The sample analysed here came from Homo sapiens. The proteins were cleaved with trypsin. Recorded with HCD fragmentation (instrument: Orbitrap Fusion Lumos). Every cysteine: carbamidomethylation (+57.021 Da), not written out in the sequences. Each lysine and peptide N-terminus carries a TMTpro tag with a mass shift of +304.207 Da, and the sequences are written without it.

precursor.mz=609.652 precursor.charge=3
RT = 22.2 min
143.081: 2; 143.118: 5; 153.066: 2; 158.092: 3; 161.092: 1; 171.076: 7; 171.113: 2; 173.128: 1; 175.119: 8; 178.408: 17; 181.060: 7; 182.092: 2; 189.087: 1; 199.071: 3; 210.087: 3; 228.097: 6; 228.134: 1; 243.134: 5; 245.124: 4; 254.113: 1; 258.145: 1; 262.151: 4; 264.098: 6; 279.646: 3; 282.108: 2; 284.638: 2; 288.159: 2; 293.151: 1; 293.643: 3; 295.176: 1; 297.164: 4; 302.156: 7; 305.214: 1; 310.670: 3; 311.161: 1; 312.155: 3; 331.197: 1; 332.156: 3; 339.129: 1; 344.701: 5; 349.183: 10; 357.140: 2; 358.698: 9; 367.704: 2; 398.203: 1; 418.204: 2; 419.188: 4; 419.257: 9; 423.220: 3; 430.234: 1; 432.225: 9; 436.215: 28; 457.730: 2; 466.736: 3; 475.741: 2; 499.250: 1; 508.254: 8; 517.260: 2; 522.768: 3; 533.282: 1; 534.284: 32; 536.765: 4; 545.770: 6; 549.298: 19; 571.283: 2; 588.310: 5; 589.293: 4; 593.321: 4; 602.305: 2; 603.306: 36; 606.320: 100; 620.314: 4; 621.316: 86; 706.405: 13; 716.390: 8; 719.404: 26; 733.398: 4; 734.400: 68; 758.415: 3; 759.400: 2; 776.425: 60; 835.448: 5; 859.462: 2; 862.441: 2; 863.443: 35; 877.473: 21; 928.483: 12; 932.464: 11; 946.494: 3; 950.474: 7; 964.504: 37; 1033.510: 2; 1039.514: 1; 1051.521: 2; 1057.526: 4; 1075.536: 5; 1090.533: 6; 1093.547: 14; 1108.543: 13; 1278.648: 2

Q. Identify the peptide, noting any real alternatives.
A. {"NDSLESTGLGLSSSR": "high"}

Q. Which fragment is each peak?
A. int(GL-CO) at 143.118; y1-NH3 at 158.092; int(ST-CO) at 161.092; int(ST-H2O) at 171.076; int(GL) at 171.113; y1 at 175.119; int(ST) at 189.087; int(GLG) at 228.134; int(LE) at 243.134; y2-NH3 at 245.124; int(GLS) at 258.145; y2 at 262.151; whole tag at 305.214; y3-NH3 at 332.156; y3 at 349.183; y4-H2O at 418.204; y4-NH3 at 419.188; b1 at 419.257; y9-H2O++ at 430.234; y4 at 436.215; b2-NH3 at 517.260; b2 at 534.284; y5 at 549.298; y6-H2O at 588.310; y6-NH3 at 589.293; a3 at 593.321; b3-H2O at 603.306; y6 at 606.320; b3 at 621.316; a4 at 706.405; b4-H2O at 716.390; y7 at 719.404; b4 at 734.400; y8-H2O at 758.415; y8-NH3 at 759.400; y8 at 776.425; a5 at 835.448; y9-H2O at 859.462; b5 at 863.443; y9 at 877.473; b6-H2O at 932.464; y10-H2O at 946.494; b6 at 950.474; y10 at 964.504; b7-H2O at 1033.510; b7 at 1051.521; y11-H2O at 1075.536; b8-H2O at 1090.533; y11 at 1093.547; b8 at 1108.543; b10 at 1278.648

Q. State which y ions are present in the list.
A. y1, y2, y3, y4, y5, y6, y7, y8, y9, y10 and y11.